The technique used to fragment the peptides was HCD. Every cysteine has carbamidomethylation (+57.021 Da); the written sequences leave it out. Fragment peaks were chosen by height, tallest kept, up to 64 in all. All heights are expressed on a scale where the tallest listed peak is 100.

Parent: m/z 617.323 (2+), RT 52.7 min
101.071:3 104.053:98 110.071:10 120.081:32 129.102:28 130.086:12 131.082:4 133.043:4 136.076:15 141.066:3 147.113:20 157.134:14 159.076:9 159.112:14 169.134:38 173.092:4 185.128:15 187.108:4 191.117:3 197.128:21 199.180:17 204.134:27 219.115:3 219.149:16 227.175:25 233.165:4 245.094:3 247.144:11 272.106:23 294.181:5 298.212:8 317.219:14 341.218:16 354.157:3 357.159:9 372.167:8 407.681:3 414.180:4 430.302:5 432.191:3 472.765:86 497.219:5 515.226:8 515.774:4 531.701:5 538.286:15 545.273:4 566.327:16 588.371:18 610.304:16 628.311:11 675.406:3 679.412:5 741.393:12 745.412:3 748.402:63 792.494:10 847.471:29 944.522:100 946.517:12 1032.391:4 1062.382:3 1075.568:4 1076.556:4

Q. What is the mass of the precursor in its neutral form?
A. The calculation (m/z − 1.00728) × 2 returns 1232.631 Da.

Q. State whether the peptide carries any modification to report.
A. Modifications to report: none.

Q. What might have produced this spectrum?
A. {"GTMPVCGTILGK": "99%"}

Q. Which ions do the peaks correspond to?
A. 104.053 (immonium M), 129.102 (y1-H2O), 130.086 (y1-NH3), 131.082 (a2), 133.043 (immonium C(cam)), 141.066 (b2-H2O), 147.113 (y1), 159.076 (b2), 169.134 (internal PV-CO), 187.108 (y2-NH3), 197.128 (internal PV), 199.180 (internal IL-CO), 204.134 (y2), 227.175 (internal IL), 272.106 (b3-H2O), 317.219 (y3), 357.159 (internal PVC), 414.180 (internal PVCG), 430.302 (y4), 432.191 (internal CGTI), 472.765 (y9 2+), 515.226 (internal PVCGT), 538.286 (y10 2+), 588.371 (y6), 628.311 (internal PVCGTI), 748.402 (y7), 847.471 (y8), 944.522 (y9), 1075.568 (y10)

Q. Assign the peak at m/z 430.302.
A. The m/z 430.302 peak is y4, meaning the last 4 residues (ILGK), charge 1+.